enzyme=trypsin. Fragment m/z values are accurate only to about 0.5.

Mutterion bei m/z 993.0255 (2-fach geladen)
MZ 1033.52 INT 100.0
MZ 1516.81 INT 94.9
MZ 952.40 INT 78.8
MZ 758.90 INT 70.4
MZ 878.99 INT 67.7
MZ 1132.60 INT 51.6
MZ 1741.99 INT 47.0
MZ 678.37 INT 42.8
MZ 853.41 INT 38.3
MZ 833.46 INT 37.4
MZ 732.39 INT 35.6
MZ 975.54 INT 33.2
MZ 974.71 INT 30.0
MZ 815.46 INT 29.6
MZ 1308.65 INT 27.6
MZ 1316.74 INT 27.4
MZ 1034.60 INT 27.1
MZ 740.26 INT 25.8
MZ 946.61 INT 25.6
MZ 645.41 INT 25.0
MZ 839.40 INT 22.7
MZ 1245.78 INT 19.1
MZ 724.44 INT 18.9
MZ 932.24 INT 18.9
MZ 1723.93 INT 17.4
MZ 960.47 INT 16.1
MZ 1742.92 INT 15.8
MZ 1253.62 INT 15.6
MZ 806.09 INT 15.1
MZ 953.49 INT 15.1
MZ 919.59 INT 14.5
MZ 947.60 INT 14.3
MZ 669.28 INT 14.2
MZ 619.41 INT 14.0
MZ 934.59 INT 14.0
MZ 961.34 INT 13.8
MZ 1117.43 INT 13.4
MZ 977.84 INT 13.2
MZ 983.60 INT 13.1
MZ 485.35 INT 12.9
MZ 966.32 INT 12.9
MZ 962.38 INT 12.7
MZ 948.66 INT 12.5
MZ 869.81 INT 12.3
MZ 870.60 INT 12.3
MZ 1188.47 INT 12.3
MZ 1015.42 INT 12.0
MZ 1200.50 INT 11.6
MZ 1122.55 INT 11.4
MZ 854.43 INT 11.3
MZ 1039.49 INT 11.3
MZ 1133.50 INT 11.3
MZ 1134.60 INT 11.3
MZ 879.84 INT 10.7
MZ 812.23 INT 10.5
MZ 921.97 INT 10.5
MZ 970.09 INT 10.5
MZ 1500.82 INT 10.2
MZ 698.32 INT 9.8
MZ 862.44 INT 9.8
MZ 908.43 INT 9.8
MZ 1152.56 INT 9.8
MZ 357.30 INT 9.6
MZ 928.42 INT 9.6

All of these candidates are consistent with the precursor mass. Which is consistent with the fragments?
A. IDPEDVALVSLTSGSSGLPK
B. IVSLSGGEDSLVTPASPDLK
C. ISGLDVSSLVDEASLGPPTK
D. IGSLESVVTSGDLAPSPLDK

Answer: A
Matched ions (b and y): 18 for A, 0 for B, 1 for C and 3 for D.

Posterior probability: 99%
Labelled peaks: 357.30 (y3), 645.41 (y7), 669.28 (b6), 732.39 (y8), 740.26 (b7), 815.46 (y9-18), 833.46 (y9), 853.41 (b8), 854.43 (b8 isotope), 878.99 (y18^2), 934.59 (b9-18), 946.61 (y10), 947.60 (y10 isotope), 952.40 (b9), 953.49 (b9 isotope), 1033.52 (y11), 1034.60 (y11 isotope), 1039.49 (b10), 1132.60 (y12), 1133.50 (y12 isotope), 1134.60 (b11-18), 1152.56 (b11), 1245.78 (y13), 1253.62 (b12), 1316.74 (y14), 1723.93 (b18-18), 1741.99 (b18), 1742.92 (b18 isotope)